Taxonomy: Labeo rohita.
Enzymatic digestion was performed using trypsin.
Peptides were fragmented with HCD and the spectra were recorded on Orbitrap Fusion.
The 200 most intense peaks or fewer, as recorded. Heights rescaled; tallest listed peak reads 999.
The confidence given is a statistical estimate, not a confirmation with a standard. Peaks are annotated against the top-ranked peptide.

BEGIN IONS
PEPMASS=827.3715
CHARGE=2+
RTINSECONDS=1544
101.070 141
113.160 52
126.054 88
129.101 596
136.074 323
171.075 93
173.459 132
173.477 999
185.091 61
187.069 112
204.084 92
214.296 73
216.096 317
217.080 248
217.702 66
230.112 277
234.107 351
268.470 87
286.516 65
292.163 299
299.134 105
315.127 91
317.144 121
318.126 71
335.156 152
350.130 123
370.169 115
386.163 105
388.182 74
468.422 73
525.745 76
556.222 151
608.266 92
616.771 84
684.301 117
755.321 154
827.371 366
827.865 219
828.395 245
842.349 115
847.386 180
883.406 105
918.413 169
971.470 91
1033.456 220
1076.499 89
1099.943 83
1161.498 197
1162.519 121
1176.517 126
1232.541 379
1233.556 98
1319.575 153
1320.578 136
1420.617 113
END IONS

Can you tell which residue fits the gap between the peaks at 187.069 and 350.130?
Subtraction gives 163.061, which matches the residue mass of tyrosine (Y) (163.063).

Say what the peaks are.
234.107 y2 +QS | 335.156 y3 +T | 1176.517 y12 | 187.069 b2 +GE | 350.130 b3 +Y | 847.386 b8 | 918.413 b9 +A | 1033.456 b10 +D | 1161.498 b11 +Q | 1232.541 b12 +A | 616.771 b12++ | 1319.575 b13 +S | 1420.617 b14 +T | 216.096 y2-H2O | 217.080 y2-NH3 | 317.144 y3-H2O | 318.126 y3-NH3 | 608.266 b12-NH3++ | 185.091 internal PS | 230.112 internal TQ | 292.163 internal YK | 315.127 internal QAD | 370.169 internal PSGQ | 386.163 internal ADQA | 101.070 imm(Q) | 136.074 imm(Y) | 1320.578 b13 isotope

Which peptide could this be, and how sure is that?
GEYKPSGQADQASTQS [firm]

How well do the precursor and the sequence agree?
m/z calculated: 827.3712. Resulting error: +0.4 ppm.

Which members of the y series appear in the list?
y2, y3 and y12.

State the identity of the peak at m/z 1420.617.
Ion: b14. m/z: 1420.617. Corresponds to the first 14 residues (GEYKPSGQADQAST), charge 1+.

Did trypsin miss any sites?
No, none.